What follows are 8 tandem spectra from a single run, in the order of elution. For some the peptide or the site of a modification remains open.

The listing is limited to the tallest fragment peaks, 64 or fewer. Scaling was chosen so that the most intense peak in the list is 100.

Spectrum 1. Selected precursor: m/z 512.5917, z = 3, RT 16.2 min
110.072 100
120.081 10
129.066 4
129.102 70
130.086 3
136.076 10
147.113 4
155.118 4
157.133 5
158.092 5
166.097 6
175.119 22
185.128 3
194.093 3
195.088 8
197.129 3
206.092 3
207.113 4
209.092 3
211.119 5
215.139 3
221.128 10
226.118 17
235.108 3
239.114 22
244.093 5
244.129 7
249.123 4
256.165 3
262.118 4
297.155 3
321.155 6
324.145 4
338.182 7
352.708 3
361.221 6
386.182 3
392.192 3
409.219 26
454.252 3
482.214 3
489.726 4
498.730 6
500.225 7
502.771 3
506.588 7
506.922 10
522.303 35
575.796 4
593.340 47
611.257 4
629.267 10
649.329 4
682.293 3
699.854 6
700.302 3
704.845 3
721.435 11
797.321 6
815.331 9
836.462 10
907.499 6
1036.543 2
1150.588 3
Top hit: HTFNEADKAIAYR [99%]
Modified residues: none
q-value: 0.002
Specificity: one end was not made by the enzyme
Annotation:
imm(H) 110.072
imm(F) 120.081
imm(Y) 136.076
AI-28 internal 157.133
y(1)-17 158.092
y(1) 175.119
AI internal 185.128
AY-28 internal 207.113
a(2) 211.119
TF-28 internal 221.128
AY internal 235.108
b(2) 239.114
NE internal 244.093
DK internal 244.129
TF internal 249.123
AIA internal 256.165
FN internal 262.118
y(2)-17 321.155
y(2) 338.182
y(6)-17^2 352.708
y(6)^2 361.221
b(3) 386.182
y(3)-17 392.192
y(3) 409.219
y(8)^2 454.252
b(4)-18 482.214
b(9)-18^2 498.730
b(4) 500.225
precursor-18^3 506.588
precursor-18^3 13C 506.922
y(4) 522.303
y(10)^2 575.796
y(5) 593.340
b(5)-18 611.257
b(5) 629.267
y(11)^2 649.329
b(6)-18 682.293
y(12)^2 699.854
b(6) 700.302
y(6) 721.435
b(7)-18 797.321
b(7) 815.331
y(7) 836.462
y(8) 907.499
y(9) 1036.543
y(10) 1150.588

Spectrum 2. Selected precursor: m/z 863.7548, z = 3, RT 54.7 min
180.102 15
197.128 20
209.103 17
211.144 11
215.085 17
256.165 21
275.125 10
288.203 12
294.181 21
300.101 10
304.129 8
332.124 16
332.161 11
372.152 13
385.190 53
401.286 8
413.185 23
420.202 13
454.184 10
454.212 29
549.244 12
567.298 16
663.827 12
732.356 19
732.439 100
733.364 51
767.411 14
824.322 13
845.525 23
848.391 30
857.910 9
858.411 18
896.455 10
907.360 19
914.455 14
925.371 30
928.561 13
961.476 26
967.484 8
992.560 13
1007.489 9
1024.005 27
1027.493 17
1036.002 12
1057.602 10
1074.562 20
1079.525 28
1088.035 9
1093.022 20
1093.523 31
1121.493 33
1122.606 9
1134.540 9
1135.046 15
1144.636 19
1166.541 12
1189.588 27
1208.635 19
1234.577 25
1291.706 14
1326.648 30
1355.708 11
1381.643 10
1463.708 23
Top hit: AAIM[Oxidation]NGWLSERDTVMESLLC[Carbamidomethyl]FK with an M+2 precursor [99%]
Modified residues: oxidation on M4 and carbamidomethylation on C20
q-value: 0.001
Annotation:
b(3) 256.165
y(2) 294.181
AIM[Oxidation] internal 332.161
b(4)-18 385.190
y(3) 454.212
y(4) 567.298
y(6) 767.411
y(14)^2 857.910
y(14)^2 13C 858.411
y(7) 896.455
y(15)^2 914.455
y(16)^2 1007.489
y(8) 1027.493
y(17)^2 1036.002
y(18)^2 1093.022
y(18)^2 13C 1093.523
y(19)-64^2 1134.540
y(19)-64^2 13C 1135.046
y(19)^2 1166.541

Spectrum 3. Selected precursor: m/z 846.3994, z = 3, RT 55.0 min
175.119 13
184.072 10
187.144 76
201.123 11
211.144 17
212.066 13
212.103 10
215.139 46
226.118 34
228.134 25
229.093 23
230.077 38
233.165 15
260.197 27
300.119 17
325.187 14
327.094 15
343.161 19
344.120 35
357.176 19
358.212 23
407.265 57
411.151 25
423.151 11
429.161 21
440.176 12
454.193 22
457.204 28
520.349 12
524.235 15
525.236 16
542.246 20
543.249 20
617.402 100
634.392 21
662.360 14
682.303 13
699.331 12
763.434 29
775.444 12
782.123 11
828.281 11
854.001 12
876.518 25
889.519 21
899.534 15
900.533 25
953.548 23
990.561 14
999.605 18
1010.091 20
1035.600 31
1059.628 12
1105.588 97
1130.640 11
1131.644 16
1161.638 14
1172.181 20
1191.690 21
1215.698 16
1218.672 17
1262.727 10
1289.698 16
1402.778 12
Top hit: MSDDNNSVLNNDIN[Deamidated]NIENIFIK [85%]
Modified residues: deamidation on N14
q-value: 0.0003
Annotation:
y(2) 260.197
NDI internal 343.161
DNN internal 344.120
NIE internal 357.176
y(3) 407.265
LNND internal 457.204
y(4) 520.349
y(5) 634.392
y(6) 763.434
y(7) 876.518
y(8) 990.561
y(9) 1105.588
y(10) 1218.672

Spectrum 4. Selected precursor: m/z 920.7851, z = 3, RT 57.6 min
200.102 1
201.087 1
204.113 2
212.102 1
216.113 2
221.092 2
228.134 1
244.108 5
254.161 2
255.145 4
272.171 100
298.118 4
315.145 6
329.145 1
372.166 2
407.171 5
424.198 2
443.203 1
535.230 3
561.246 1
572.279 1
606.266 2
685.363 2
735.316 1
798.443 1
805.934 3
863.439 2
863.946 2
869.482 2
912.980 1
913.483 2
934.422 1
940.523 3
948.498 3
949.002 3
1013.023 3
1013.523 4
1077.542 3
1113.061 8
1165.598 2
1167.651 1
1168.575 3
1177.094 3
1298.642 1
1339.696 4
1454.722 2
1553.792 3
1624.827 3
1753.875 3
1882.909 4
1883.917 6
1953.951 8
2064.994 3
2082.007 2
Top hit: YGWQAEEAVDTARDNIAALLNADPR with an M+1 precursor [99%]
Modified residues: none
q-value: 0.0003
Annotation:
QA internal 200.102
AE internal 201.087
GW-28 internal 216.113
b(2) 221.092
NI internal 228.134
GW internal 244.108
y(2)-18 254.161
y(2)-17 255.145
y(2) 272.171
WQ internal 315.145
QAE internal 329.145
GWQ internal 372.166
b(3) 407.171
GWQA internal 443.203
b(4) 535.230
y(5) 572.279
b(5) 606.266
y(6) 685.363
b(6) 735.316
y(7) 798.443
y(15)^2 805.934
y(16)^2 863.439
y(16)^2 13C 863.946
y(8) 869.482
y(17)^2 912.980
y(17)^2 13C 913.483
y(9) 940.523
y(18)^2 948.498
y(18)^2 13C 949.002
y(19)^2 1013.023
y(19)^2 13C 1013.523
y(20)^2 1077.542
y(21)^2 1113.061
y(11) 1167.651
y(22)-17^2 1168.575
y(22)^2 1177.094
y(24)^2 1298.642

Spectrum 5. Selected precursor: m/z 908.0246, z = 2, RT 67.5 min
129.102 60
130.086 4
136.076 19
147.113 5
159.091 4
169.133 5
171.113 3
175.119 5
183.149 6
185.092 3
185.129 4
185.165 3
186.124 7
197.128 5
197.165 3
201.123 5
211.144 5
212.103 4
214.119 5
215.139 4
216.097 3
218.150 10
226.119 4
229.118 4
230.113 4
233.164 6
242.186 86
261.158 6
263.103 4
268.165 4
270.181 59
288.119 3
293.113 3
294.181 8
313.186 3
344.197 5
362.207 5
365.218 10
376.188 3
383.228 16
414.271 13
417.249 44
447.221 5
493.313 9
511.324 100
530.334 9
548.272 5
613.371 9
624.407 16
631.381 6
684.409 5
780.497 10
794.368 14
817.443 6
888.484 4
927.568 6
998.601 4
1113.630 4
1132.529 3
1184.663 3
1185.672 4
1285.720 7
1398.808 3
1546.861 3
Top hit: [Carbamidomethyl]-VIFLTADAFGVLPPVAK [75%]
Annotation:
a(1) 129.102
y(1)-17 130.086
y(1) 147.113
PV-28 internal 169.133
VA internal 171.113
LP-28 internal 183.149
PV internal 197.128
y(2)-17 201.123
LP internal 211.144
LT internal 215.139
y(2) 218.150
IF-28 internal 233.164
a(2) 242.186
IF internal 261.158
PVA internal 268.165
b(2) 270.181
TAD internal 288.119
PPV internal 294.181
FLT-18 internal 344.197
FLT internal 362.207
PPVA internal 365.218
y(4) 414.271
b(3) 417.249
y(5) 511.324
b(4) 530.334
b(5)-18 613.371
y(6) 624.407
b(5) 631.381
b(6)-18 684.409
y(8) 780.497
b(7) 817.443
b(8) 888.484
y(9) 927.568
y(10) 998.601
y(11) 1113.630
y(12) 1184.663
y(12) 13C 1185.672
y(13) 1285.720
y(14) 1398.808

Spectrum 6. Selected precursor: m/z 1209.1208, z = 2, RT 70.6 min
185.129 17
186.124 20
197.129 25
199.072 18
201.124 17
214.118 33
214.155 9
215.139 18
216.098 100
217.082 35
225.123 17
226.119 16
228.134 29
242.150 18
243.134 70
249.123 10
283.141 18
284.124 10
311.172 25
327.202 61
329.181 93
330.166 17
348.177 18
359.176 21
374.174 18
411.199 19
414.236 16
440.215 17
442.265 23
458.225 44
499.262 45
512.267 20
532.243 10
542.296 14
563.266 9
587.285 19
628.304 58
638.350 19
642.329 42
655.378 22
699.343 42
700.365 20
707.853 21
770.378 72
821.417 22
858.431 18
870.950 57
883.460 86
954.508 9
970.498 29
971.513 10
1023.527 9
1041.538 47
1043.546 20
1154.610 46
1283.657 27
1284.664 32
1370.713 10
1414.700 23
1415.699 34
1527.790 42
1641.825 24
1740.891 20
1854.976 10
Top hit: AGNKGAEAALSALEMINVLSQIES with an M+1 precursor [99%]
Modified residues: none
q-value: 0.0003
Annotation:
AL internal 185.129
KG internal 186.124
LS internal 201.124
NV internal 214.118
QI-28 internal 214.155
LE-28 internal 215.139
SQ internal 216.098
y(2)-18 217.082
LE-18 internal 225.123
IN internal 228.134
QI internal 242.150
LE internal 243.134
LSQ-18 internal 311.172
INV internal 327.202
LSQ internal 329.181
y(3)-18 330.166
y(3) 348.177
MIN internal 359.176
LEM internal 374.174
b(5)-17 411.199
NVLS internal 414.236
LSQI internal 442.265
y(4)-18 458.225
b(6) 499.262
b(12)-18^2 512.267
y(5) 563.266
b(7) 628.304
b(14)^2 642.329
b(8) 699.343
b(15)^2 707.853
b(9) 770.378
b(17)^2 821.417
b(18)^2 870.950
b(10) 883.460
b(11) 970.498
b(12)-18 1023.527
b(12) 1041.538
b(13) 1154.610
b(14) 1283.657
b(14) 13C 1284.664
b(15) 1414.700
b(15) 13C 1415.699
b(16) 1527.790
b(17) 1641.825
b(18) 1740.891

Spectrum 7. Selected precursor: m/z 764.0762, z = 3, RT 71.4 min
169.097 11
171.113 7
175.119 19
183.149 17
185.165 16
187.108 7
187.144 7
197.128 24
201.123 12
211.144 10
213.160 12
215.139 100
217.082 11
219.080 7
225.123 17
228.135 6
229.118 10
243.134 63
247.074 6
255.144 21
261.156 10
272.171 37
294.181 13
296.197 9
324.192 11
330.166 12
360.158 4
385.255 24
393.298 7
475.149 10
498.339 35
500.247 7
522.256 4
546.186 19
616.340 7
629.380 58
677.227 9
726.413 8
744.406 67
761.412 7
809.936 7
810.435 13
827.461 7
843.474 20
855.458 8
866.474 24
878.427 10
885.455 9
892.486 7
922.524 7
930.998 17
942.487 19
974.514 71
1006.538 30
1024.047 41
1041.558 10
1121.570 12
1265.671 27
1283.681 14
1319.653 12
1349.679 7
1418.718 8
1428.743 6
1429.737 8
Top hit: ELVSELLRLDDYVDMIIPR with an M+1 precursor [99%]
Modified residues: none
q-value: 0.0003
Annotation:
VS-18 internal 169.097
y(1) 175.119
IP-28 internal 183.149
LV-28 internal 185.165
VS internal 187.108
LD-28 internal 201.123
IP internal 211.144
LV internal 213.160
a(2) 215.139
SE internal 217.082
DM-28 internal 219.080
b(2)-18 225.123
LD internal 229.118
b(2) 243.134
DM internal 247.074
y(2)-17 255.144
y(2) 272.171
b(3)-18 324.192
SEL internal 330.166
DMI internal 360.158
y(3) 385.255
y(4) 498.339
RLDD internal 500.247
y(5) 629.380
y(6) 744.406
y(13)^2 809.936
y(13)^2 13C 810.435
y(7) 843.474
y(14)^2 866.474
y(15)^2 930.998
y(16)^2 974.514
y(8) 1006.538
y(17)^2 1024.047
y(9) 1121.570
b(11)-18 1265.671
b(11) 1283.681
y(11) 1349.679
b(12)-18 1428.743
b(12)-18 13C 1429.737

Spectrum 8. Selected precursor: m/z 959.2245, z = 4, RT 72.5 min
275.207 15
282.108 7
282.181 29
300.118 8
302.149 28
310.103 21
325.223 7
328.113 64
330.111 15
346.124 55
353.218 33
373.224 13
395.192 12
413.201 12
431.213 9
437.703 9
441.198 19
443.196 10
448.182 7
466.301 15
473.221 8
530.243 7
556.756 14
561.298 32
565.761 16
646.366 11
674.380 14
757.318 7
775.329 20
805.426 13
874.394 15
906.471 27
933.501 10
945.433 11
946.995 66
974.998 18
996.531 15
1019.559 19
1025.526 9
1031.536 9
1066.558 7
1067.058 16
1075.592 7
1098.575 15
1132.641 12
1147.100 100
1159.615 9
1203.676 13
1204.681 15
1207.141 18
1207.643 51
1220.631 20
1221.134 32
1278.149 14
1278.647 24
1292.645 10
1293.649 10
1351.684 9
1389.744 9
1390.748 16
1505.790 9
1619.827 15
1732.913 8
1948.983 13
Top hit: QM[Oxidation]ALEEGVANAFDFPGFVPAYIRPLFC[Carbamidomethyl]EGIGPFR with an M+2 precursor [90%]
Modified residues: oxidation on M2 and carbamidomethylation on C27
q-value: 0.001
Annotation:
FPG internal 302.149
b(3)-17 330.111
b(4)-17 443.196
NAFD internal 448.182
y(6) 646.366
b(7)-18 757.318
b(7) 775.329
b(8) 874.394
b(9) 945.433
y(16)^2 946.995
y(17)^2 996.531
y(19)^2 1098.575
y(20)^2 1147.100
y(21)^2 1220.631
y(21)^2 13C 1221.134
y(22)^2 1278.149
y(22)^2 13C 1278.647
y(11) 1292.645
y(11) 13C 1293.649
y(23)^2 1351.684

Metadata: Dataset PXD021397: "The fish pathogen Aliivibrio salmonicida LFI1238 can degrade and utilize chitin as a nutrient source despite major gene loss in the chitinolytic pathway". The biological source of the sample is Aliivibrio salmonicida LFI1238. The digestion used trypsin. Recorded with HCD fragmentation (instrument: Q Exactive).